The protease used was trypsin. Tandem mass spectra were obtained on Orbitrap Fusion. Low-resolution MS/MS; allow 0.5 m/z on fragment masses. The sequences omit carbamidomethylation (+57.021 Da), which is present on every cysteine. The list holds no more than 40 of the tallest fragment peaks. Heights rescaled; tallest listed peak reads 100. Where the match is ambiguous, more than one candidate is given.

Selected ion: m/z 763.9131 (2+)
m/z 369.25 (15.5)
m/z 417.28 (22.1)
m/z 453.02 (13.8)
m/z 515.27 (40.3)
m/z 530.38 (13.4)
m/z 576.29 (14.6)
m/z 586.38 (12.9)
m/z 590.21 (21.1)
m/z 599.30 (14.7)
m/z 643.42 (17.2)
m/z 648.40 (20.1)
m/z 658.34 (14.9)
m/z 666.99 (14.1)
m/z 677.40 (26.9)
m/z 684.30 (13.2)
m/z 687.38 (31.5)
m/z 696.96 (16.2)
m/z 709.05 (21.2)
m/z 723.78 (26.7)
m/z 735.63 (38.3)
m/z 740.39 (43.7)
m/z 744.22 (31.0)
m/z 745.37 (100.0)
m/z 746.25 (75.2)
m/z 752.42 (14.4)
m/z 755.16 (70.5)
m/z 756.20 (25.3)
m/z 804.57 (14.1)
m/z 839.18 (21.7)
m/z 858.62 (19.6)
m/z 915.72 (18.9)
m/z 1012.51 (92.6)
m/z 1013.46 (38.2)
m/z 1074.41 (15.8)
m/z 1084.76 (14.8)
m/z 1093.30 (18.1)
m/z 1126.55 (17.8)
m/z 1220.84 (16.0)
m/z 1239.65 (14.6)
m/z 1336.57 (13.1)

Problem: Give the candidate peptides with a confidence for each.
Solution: LASENPGNTLLELR
Chance of being right: 0.99

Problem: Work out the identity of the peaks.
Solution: 417.28 [y3]; 530.38 [y4]; 643.42 [y5]; 744.22 [y6]; 858.62 [y7]; 915.72 [y8]; 1012.51 [y9]; 1126.55 [y10]; 515.27 [b5]; 1239.65 [b12]; 755.16 [precursor-H2O(2+)]; 1013.46 [y9+i]

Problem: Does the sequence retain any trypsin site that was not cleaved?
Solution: Missed cleavages: none.

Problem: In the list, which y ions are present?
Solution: y3, y4, y5, y6, y7, y8, y9 and y10.